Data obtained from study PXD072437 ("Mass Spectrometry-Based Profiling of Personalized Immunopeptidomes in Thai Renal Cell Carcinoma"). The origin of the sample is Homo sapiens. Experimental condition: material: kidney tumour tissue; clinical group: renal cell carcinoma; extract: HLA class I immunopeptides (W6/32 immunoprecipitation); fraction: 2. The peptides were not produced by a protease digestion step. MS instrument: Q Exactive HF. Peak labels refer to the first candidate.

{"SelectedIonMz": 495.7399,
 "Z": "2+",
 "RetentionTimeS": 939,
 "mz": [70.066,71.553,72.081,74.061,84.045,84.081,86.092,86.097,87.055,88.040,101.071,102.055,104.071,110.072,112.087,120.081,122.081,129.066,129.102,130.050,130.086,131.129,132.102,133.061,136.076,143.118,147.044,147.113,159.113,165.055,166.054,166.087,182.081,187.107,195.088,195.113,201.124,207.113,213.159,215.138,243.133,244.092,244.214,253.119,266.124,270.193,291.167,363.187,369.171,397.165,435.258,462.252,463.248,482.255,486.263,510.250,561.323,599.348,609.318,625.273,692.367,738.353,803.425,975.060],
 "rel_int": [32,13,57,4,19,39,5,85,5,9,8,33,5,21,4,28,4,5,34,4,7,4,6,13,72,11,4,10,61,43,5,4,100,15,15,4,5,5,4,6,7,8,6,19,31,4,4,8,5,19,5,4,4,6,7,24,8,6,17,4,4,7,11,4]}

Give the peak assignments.
- y1, 182.081
- y2, 253.119
- b2, 195.088
- b3, 266.124
- b4, 397.165
- b5, 510.250
- b6, 609.318
- a4, 369.171
- a5, 482.255
- int. IV, 213.159
- imm. V, 72.081
- imm. E-H2O, 84.045
- imm. L/I, 86.097
- imm. E, 102.055
- imm. H, 110.072
- imm. Y, 136.076

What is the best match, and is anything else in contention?
GHAMIVEAY - 0.99

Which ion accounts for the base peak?
Assignment for m/z 182.081: y1, i.e. the last residue (Y), charge 1+.

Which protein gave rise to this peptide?
Trifunctional enzyme subunit beta, mitochondrial (HADHB, P55084), residues 464 to 472.

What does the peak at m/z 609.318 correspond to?
mz=609.318; ion=b6; description=the first 6 residues (GHAMIV), charge 1+

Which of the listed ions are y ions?
y1 and y2.